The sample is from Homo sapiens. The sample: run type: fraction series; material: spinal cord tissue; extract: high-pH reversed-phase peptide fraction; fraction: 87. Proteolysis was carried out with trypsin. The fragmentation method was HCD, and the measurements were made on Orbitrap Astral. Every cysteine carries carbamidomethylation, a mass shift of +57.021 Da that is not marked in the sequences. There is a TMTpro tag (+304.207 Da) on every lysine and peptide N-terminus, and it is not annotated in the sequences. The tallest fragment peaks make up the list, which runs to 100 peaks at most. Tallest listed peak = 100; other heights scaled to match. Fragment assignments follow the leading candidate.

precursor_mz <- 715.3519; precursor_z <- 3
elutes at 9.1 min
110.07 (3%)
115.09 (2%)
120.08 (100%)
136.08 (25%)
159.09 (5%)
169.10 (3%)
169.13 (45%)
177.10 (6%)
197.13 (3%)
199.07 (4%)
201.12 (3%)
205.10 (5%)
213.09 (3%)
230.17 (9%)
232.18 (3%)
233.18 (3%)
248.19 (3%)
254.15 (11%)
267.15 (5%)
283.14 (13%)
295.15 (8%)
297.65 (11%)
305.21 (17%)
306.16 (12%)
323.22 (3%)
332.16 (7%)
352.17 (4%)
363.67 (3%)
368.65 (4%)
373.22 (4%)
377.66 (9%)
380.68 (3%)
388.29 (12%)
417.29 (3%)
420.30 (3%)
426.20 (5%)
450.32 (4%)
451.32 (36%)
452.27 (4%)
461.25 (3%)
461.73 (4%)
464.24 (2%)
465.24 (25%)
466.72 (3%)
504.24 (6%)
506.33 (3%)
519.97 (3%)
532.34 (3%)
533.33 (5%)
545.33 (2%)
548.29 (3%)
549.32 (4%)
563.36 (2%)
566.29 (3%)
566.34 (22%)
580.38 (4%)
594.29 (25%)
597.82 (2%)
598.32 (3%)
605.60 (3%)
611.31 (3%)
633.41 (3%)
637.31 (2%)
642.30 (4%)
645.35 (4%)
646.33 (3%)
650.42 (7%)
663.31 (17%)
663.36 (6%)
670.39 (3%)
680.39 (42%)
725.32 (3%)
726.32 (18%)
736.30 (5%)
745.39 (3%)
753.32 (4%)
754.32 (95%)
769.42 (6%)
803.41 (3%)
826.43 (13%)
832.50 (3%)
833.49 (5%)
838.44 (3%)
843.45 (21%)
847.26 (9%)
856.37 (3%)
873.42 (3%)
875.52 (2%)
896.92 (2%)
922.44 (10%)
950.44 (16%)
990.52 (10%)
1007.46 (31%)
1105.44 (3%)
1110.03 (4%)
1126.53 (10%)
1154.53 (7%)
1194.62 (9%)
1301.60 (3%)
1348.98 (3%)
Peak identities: y1 +K (451.32), y2 +D (566.34), y3 +N (680.39), y4 +Y (843.45), y5 +F (990.52), y7 +GF (1194.62), b1 +C (465.24), b2 +E (594.29), b3 +C (754.32), b5 +PV (950.44), b6 +G (1007.46), b7 +F (1154.53), b8 +F (1301.60), y2-NH3 (549.32), y3-NH3 (663.36), y4-NH3 (826.43), b3-H2O (736.30), a2 (566.29), a3 (726.32), a5 (922.44), a7 (1126.53), int(PV-CO) (169.13), int(GF-CO) (177.10), int(PV) (197.13), int(GF) (205.10), int(PVG) (254.15), int(FF-CO) (267.15), int(FF) (295.15), int(GFF) (352.17), int(PVGFF) (548.29), imm F (120.08), imm Y (136.08), intact tag (305.21)
Hits: {"CECPVGFFYNDK": 0.99}
Calculated monoisotopic mass: 2143.0364 Da | Mass error: -1.2 ppm | Share of listed intensity explained: 68% | Species: Homo sapiens